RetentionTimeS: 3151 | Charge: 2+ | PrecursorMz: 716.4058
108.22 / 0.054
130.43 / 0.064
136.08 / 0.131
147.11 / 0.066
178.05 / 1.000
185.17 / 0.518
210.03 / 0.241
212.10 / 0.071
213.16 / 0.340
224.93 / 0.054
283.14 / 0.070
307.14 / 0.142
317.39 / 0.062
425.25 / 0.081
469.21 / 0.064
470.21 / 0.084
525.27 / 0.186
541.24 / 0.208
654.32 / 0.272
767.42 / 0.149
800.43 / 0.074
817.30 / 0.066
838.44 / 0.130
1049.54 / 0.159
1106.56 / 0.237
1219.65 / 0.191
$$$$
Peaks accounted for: y1 at 147.11, y2 at 307.14, y3 at 470.21, y4 at 541.24, y5 at 654.32, y6 at 767.42, y7 at 838.44, y9 at 1049.54, y9²⁺ at 525.27, y10 at 1106.56, y11 at 1219.65, b2 at 213.16, a2 at 185.17, PN internal at 212.10, immonium Y at 136.08
Call: VILGPNAILAYC[Carbamidomethyl]K [0.99]
Elemental formula: C66H110N16O17S; Calculated monoisotopic mass: 1430.7956 Da; Precursor error: +1.0 ppm; Stretches of unproven order: V1-I2, P5-N6

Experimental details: Enzyme used for proteolysis: trypsin. For these measurements the instrument was Q Exactive and fragmentation was done by HCD.